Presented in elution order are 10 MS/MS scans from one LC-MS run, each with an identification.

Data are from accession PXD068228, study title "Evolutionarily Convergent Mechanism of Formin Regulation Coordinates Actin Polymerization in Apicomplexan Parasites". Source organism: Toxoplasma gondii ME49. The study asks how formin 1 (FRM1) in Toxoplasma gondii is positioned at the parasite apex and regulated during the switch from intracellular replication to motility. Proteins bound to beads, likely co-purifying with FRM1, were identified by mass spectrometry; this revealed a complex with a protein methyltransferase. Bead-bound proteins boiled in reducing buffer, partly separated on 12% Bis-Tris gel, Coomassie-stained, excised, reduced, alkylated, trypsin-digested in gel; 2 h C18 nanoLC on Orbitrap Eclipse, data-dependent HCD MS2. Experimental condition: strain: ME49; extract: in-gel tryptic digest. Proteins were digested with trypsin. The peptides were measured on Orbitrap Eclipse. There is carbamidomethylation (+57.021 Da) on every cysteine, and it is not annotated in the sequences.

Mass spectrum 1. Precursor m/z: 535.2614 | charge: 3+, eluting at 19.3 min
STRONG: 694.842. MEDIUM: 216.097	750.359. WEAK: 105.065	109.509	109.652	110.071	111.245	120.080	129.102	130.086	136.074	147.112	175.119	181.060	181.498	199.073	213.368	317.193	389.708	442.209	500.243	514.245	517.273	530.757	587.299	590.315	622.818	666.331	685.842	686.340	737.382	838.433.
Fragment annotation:
175.119,y1 +R
317.193,y3 +AA
517.273,y5 +AE
530.757,y9++
587.299,y10++ +L
622.818,y11++ +A
666.331,y12++ +S
694.842,y13++ +G
216.097,b2 +SQ
500.243,y5-NH3
685.842,y13-H2O++
750.359,y14-NH3++
199.073,b2-NH3
686.340,y13-H2O++ iso1
Likeliest peptide: SQGSALREEEAEAAR
Chance of being right: 99%
Close rivals: none found
Molecular formula: C63H106N22O27; Theoretical neutral mass: 1602.7598 Da; Explained intensity: 69%; Measured neutral mass: 1602.762 Da

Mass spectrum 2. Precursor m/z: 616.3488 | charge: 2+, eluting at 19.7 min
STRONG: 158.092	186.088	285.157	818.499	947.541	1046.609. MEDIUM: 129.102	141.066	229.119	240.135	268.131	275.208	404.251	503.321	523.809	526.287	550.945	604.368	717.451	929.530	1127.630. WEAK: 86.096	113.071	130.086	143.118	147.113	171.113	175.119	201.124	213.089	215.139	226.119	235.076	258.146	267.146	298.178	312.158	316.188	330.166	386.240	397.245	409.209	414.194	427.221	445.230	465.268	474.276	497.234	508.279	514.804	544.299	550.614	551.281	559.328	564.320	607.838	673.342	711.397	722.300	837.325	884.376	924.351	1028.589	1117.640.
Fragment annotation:
147.113,y1 +K
275.208,y2 +K
404.251,y3 +E
503.321,y4 +V
604.368,y5 +T
717.451,y6 +I
818.499,y7 +T
947.541,y8 +E
474.276,y8++
1046.609,y9 +V
523.809,y9++
1117.640,y10 +A
559.328,y10++
186.088,b2 +NA
285.157,b3 +V
129.102,y1-H2O
130.086,y1-NH3
386.240,y3-H2O
929.530,y8-H2O
465.268,y8-H2O++
514.804,y9-H2O++
267.146,b3-H2O
268.131,b3-NH3
497.234,b5-H2O
158.092,a2
607.838,precursor-NH3++
143.118,AV-CO internal
171.113,AV internal
201.124,TV internal
215.139,TI internal
229.119,VE internal
240.135,EK-H2O internal
258.146,EK internal
298.178,TIT-H2O internal
312.158,VET-H2O internal
316.188,TIT internal
330.166,VET internal
445.230,ETIT internal
86.096,imm(L/I)
Likeliest peptide: NAVETITVEKK
Chance of being right: 99%
Close rivals: none found
Molecular formula: C53H94N14O19; Theoretical neutral mass: 1230.6820 Da; Explained intensity: 81%; Measured neutral mass: 1230.683 Da

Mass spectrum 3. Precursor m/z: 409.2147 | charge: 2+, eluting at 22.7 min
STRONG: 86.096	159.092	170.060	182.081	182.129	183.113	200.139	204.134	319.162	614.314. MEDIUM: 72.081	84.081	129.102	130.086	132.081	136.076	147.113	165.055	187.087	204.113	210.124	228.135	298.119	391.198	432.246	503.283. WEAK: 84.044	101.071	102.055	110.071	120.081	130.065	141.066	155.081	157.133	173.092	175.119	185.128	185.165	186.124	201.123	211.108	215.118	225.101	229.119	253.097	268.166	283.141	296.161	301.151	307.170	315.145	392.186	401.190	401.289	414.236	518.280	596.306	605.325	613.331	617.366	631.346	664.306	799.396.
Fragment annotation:
147.113,y1 +K
204.134,y2 +G
319.162,y3 +D
432.246,y4 +I
503.283,y5 +A
631.346,y6 +Q
315.145,b2 +WQ
129.102,y1-H2O
130.086,y1-NH3
186.124,y2-H2O
301.151,y3-H2O
414.236,y4-H2O
613.331,y6-H2O
614.314,y6-NH3
307.170,y6-H2O++
298.119,b2-NH3
84.044,imm(Q-NH3)
84.081,imm(K-NH3)
86.096,imm(L/I)
101.071,imm(Q)
159.092,imm(W)
Likeliest peptide: WQAIDGK
Chance of being right: 99%
Close rivals: none found
Molecular formula: C37H56N10O11; Theoretical neutral mass: 816.4130 Da; Explained intensity: 43%; Measured neutral mass: 816.415 Da

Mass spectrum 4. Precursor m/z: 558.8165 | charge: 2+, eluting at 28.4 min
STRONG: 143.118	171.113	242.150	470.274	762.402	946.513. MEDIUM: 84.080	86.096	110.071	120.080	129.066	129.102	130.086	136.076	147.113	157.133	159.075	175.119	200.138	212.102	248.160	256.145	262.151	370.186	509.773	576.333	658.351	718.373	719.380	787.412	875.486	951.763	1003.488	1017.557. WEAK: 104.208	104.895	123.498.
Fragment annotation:
147.113,y1 +K
248.160,y2 +T
576.333,y5 +VQT
762.402,y7 +GE
875.486,y8 +L
946.513,y9 +A
1017.557,y10 +A
171.113,b2 +VA
242.150,b3 +A
129.102,y1-H2O
130.086,y1-NH3
143.118,a2
84.080,imm(K-NH3)
86.096,imm(L/I)
Likeliest peptide: VAALGEVQTTK
Chance of being right: 99%
Close rivals: none found
Molecular formula: C48H85N13O17; Theoretical neutral mass: 1115.6186 Da; Explained intensity: 56%; Measured neutral mass: 1115.618 Da

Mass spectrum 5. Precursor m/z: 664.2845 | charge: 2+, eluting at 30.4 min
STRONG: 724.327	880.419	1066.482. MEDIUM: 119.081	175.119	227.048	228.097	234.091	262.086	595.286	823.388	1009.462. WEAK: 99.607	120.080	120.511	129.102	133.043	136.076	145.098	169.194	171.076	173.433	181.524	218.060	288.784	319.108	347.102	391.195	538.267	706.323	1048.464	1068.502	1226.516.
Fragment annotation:
175.119,y1 +R
391.195,y3 +SE
538.267,y4 +F
595.286,y5 +G
724.327,y6 +E
880.419,y8 +GV
1009.462,y9 +E
1066.482,y10 +G
1226.516,y11 +C
262.086,b2 +TC
319.108,b3 +G
706.323,y6-H2O
1048.464,y10-H2O
234.091,a2
218.060,CG internal
347.102,CGE internal
120.080,imm(F)
133.043,imm(C(cam))
Likeliest peptide: TCGEGVEGFSER
Chance of being right: 99%
Close rivals: none found
Molecular formula: C53H82N16O22S; Theoretical neutral mass: 1326.5510 Da; Explained intensity: 76%; Measured neutral mass: 1326.554 Da

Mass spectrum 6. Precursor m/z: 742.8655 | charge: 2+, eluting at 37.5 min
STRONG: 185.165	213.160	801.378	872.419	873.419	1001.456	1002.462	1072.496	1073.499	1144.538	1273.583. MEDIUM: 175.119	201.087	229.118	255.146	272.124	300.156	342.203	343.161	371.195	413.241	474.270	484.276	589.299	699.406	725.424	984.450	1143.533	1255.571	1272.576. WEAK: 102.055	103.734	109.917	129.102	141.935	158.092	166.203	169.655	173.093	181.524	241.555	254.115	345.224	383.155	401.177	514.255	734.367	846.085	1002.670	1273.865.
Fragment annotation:
175.119,y1 +R
345.224,y3 +AV
474.270,y4 +E
589.299,y5 +D
801.378,y7 +PD
872.419,y8 +A
1001.456,y9 +E
1072.496,y10 +A
1143.533,y11 +A
1272.576,y12 +E
213.160,b2 +IV
342.203,b3 +E
413.241,b4 +A
484.276,b5 +A
158.092,y1-NH3
185.165,a2
173.093,EA-CO internal
201.087,EA internal
229.118,VE internal
254.115,EAA-H2O internal
272.124,EAA internal
300.156,VEA internal
343.161,AAEA internal
371.195,VEAA internal
102.055,imm(E)
Likeliest peptide: IVEAAEAPDDEAVR
Chance of being right: 99%
Close rivals: none found
Molecular formula: C62H101N17O25; Theoretical neutral mass: 1483.7155 Da; Explained intensity: 54%; Measured neutral mass: 1483.716 Da

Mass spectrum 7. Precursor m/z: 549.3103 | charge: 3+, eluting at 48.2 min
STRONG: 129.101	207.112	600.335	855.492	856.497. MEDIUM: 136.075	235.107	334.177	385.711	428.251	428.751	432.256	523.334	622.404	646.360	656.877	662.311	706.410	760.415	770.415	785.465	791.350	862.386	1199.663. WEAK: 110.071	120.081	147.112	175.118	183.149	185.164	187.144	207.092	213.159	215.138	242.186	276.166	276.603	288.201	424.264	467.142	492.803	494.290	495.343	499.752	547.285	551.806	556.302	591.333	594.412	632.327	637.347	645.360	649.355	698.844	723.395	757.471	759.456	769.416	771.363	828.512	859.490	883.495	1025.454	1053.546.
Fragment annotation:
147.112,y1 +K
632.327,y5
760.415,y6 +K
859.490,y7 +V
494.290,y8++ +K
551.806,y9++ +D
1199.663,y10 +P
600.335,y10++
656.877,y11++ +L
706.410,y12++ +V
235.107,b2 +SF
334.177,b3 +V
129.101,y1-H2O
242.186,y2-H2O
591.333,y10-H2O++
769.416,b7-H2O
770.415,b7-NH3
385.711,b7-NH3++
207.112,a2
120.081,imm(F)
Likeliest peptide: SFVLPDKVKEDQIK
Chance of being right: 99%
Close rivals: none found
Molecular formula: C75H124N18O23; Theoretical neutral mass: 1644.9087 Da; Explained intensity: 44%; Measured neutral mass: 1644.909 Da

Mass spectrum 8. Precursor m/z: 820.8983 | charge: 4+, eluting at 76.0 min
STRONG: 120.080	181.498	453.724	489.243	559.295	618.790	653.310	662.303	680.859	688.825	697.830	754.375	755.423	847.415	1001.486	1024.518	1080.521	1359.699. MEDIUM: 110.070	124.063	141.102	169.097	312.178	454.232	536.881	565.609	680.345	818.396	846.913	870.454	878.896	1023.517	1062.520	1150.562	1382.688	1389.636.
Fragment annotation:
559.295,y5
755.423,y7 +PV
870.454,y8 +D
1001.486,y9 +M
653.310,y20+++
453.724,b8++
489.243,b9++ +A
618.790,b11++ +MQ
662.303,b12++ +S
697.830,b13++ +A
754.375,b14++ +I
818.396,b15++ +Q
846.913,b16++ +G
878.896,y18-NH3++
688.825,b13-H2O++
110.070,imm(H)
120.080,imm(F)
Likeliest peptide: SRPELHDAAMQSAIQGLSGSDGAMDPVGAHFK
Chance of being right: 90%
Close rivals: none found
Molecular formula: C138H218N42O47S2; Theoretical neutral mass: 3279.5401 Da; Explained intensity: 54%; Measured neutral mass: 3279.564 Da

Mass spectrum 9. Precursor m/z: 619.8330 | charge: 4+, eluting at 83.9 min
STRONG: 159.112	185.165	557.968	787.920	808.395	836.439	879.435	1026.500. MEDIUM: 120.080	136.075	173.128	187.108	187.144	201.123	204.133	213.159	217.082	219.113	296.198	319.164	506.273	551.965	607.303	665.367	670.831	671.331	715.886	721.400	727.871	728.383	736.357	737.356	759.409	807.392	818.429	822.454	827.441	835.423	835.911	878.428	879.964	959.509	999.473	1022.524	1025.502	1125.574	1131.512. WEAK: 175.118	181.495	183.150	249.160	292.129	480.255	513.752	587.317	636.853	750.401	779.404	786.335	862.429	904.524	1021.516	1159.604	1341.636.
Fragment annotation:
175.118,y1 +R
506.273,y4 +PFS
721.400,y6 +SK
822.454,y7 +T
480.255,y8++ +H
1159.604,y10 +SL
636.853,y11++ +L
665.367,y12++ +G
715.886,y13++ +T
759.409,y14++ +S
787.920,y15++ +G
836.439,y16++ +P
557.968,y16+++
879.964,y17++ +S
1025.502,y20++ +SGF
201.123,b2 +LS
959.509,b10
750.401,y14-H2O++
779.404,y15-NH3++
827.441,y16-H2O++
296.198,b3-H2O
173.128,a2
292.129,SGF internal
120.080,imm(F)
Likeliest peptide: LSLLSGFSPGSTGLSLHTSKPFSR
Chance of being right: 99%
Close rivals: none found
Molecular formula: C111H178N30O34; Theoretical neutral mass: 2475.3122 Da; Explained intensity: 39%; Measured neutral mass: 2475.303 Da

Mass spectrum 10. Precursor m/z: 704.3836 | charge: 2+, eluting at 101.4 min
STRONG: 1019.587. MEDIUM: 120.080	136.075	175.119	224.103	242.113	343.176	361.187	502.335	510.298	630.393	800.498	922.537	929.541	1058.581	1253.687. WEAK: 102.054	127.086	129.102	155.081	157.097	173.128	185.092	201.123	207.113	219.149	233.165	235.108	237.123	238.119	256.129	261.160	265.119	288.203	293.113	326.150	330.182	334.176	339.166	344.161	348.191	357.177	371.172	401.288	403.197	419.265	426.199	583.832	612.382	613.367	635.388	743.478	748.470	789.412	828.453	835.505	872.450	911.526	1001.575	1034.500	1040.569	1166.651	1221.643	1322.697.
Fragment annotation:
175.119,y1 +R
288.203,y2 +L
635.388,y5 +SLF
748.470,y6 +L
835.505,y7 +S
922.537,y8 +S
1019.587,y9 +P
510.298,y9++
1166.651,y10 +F
583.832,y10++
1253.687,y11 +S
155.081,b2 +GP
242.113,b3 +S
1001.575,y9-H2O
224.103,b3-H2O
371.172,b4-H2O
127.086,a2
157.097,PS-CO internal
173.128,SL-CO internal
185.092,PS internal
201.123,SL internal
207.113,SF-CO internal
233.165,LF-CO internal
235.108,SF internal
261.160,LF internal
330.182,SLF-H2O internal
348.191,SLF internal
120.080,imm(F)
Likeliest peptide: GPSFPSSLSLFLR
Chance of being right: 99%
Close rivals: none found
Molecular formula: C66H102N16O18; Theoretical neutral mass: 1406.7558 Da; Explained intensity: 59%; Measured neutral mass: 1406.753 Da